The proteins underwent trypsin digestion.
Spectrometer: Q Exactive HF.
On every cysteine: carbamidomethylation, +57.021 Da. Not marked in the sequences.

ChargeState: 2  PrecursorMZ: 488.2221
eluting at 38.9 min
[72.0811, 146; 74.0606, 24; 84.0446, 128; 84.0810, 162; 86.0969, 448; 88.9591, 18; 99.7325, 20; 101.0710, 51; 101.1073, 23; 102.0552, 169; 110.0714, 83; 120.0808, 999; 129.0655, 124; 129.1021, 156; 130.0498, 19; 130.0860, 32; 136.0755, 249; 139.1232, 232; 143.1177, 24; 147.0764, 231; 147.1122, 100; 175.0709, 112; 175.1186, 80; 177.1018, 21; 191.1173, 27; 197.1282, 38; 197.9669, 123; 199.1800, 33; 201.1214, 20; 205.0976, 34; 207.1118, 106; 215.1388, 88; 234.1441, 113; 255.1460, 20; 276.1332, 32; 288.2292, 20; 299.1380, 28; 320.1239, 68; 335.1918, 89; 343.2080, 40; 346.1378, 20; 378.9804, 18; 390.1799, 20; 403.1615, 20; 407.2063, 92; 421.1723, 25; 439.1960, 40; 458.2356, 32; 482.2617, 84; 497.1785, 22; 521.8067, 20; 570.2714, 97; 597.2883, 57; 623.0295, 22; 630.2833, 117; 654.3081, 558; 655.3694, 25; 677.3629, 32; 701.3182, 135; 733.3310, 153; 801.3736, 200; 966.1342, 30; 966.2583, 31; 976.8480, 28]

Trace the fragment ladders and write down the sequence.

Precursor m/z 488.2221 at 2+ works out to 974.430 Da neutral mass.

With water plus a proton (19.018) as the starting point, the y ladder from the C-terminus reads:
y1 147.1122: +128.0944 = K
y2 234.1441: +87.0319 = S
y3 335.1918: +101.0477 = T
y4 482.2617: +147.0699 = F
y5 597.2883: +115.0266 = D
y6 654.3081: +57.0198 = G
y7 801.3736: +147.0655 = F
Interval from the last y ion to the full peptide (MH+): 174.06 = a gap consistent with S + S

Putting the steps together: [174.06 Da]FGDFTSK. This is not a full sequence.

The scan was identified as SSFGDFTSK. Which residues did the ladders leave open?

SS accounts for the 174.06 gap (calc. 174.064).
Calculated mass 974.435 Da; observed 974.430 Da.

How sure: very high, 99%
Peak assignments:
- immonium T, 74.0606
- immonium K-NH3, 84.0810
- immonium K, 101.1073
- immonium F, 120.0808
- y1-H2O, 129.1021
- y1-NH3, 130.0860
- a2, 147.0764
- y1, 147.1122
- b2, 175.0709
- int FG-CO, 177.1018
- int FG, 205.0976
- y2, 234.1441
- int FGD, 320.1239
- y3, 335.1918
- int GDFT, 421.1723
- y4, 482.2617
- y5, 597.2883
- y6, 654.3081
- y7, 801.3736